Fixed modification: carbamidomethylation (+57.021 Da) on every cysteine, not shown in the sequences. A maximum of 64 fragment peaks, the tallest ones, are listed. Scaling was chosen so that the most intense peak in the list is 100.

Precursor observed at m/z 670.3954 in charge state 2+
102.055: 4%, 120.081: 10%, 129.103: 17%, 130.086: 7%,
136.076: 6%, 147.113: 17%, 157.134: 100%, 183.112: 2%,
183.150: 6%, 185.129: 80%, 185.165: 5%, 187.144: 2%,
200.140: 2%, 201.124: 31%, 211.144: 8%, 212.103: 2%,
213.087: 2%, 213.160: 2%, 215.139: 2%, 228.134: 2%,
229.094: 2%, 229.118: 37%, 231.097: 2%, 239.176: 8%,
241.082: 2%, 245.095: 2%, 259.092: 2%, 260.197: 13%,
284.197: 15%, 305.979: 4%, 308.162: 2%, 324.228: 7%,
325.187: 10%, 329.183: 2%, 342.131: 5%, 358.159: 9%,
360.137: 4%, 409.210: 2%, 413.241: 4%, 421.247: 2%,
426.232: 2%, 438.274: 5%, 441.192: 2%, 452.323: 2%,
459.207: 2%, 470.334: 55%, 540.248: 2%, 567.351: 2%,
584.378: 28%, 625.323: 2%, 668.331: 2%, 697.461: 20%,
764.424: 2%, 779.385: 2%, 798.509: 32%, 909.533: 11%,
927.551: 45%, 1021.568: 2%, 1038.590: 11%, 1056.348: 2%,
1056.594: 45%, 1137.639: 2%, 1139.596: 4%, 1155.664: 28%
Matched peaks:
mz,ion
147.113,y1
260.197,y2
470.334,y4
584.378,y5
697.461,y6
798.509,y7
927.551,y8
1056.594,y9
1155.664,y10
185.129,b2
284.197,b3
413.241,b4
129.103,y1-H2O
130.086,y1-NH3
452.323,y4-H2O
567.351,y5-NH3
909.533,y8-H2O
1038.590,y9-H2O
625.323,b6-H2O
157.134,a2
183.150,int PL-CO
185.165,int IV-CO
187.144,int TI-CO
200.140,int IN-CO
201.124,int VE-CO
211.144,int PL
212.103,int NP
213.087,int ET-H2O
213.160,int IV
215.139,int TI
228.134,int IN
229.118,int VE
231.097,int ET
241.082,int EE-H2O
259.092,int EE
324.228,int PLL
325.187,int INP
329.183,int TIN
358.159,int VEE
426.232,int TINP
438.274,int INPL
459.207,int VEET
102.055,immonium E
Putative IDs:
1) AIVEETINPLLK: 99%
Modified residues: none | Monoisotopic mass: 1338.7759 Da | Mass error: +0.3 ppm | Intensity explained: 91% | Bonds covered: 9 of 11 | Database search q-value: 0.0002 | Species: Clostridioides difficile | Observed mass: 1338.776 Da | Stretches of unproven order: A1-I2, P9-L10

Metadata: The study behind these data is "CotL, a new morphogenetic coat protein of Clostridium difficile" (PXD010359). The sample derives from Clostridioides difficile 630. Conditions of this sample: strain: 630; material: spores; extract: total spore proteins, urea 8 M. The digest was prepared with trypsin. The mass spectrometer used was Q Exactive HF, with HCD as the fragmentation method.